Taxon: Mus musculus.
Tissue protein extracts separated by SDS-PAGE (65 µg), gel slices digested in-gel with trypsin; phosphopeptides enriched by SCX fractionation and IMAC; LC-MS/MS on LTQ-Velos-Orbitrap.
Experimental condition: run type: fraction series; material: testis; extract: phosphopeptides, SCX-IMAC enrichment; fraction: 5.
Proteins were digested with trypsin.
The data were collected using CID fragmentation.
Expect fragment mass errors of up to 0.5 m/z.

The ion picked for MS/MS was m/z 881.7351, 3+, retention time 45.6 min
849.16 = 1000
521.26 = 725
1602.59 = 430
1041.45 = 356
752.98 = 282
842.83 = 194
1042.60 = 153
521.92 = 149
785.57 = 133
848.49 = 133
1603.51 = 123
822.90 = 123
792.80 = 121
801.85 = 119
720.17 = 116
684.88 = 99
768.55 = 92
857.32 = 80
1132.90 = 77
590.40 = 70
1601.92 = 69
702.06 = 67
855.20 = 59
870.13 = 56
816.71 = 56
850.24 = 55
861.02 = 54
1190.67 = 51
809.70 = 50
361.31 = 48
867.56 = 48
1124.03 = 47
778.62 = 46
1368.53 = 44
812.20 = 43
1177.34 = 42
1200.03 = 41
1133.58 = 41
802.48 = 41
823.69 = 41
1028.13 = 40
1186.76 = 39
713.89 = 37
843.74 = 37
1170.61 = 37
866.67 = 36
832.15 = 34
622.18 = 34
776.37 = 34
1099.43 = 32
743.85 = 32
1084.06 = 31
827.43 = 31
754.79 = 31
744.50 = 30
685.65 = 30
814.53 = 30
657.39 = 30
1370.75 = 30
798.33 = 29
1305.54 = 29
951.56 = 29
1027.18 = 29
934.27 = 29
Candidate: HLQPT(+79.97)PEPQS(+79.97)PTEPPAWGSSIVK - secure, 99%
Error: +0.6 ppm
Protein match: DENN domain-containing protein 4C (Dennd4c, A6H8H2)
Residues: 962-984
Residues the ladder does not order: H1-Q3, P4-T5, P6-Q9, P11-T12, P14-A16, G18-S19, S20-K23
Fragment matches: {"590.40": "y6", "776.37": "y7", "1041.45": "y10", "521.26": "y10++", "1170.61": "y11", "684.88": "y13++", "768.55": "y14++", "1132.90": "y20++", "657.39": "b5", "1602.59": "b13", "801.85": "b13++", "934.27": "b16++", "1099.43": "b19++", "1084.06": "y20-H3PO4++", "785.57": "b7-H3PO4", "1177.34": "b10-H3PO4", "752.98": "b13-H3PO4++", "792.80": "b13-H2O++", "849.16": "precursor-H3PO4+++", "1042.60": "y10 iso1", "1603.51": "b13 iso1"}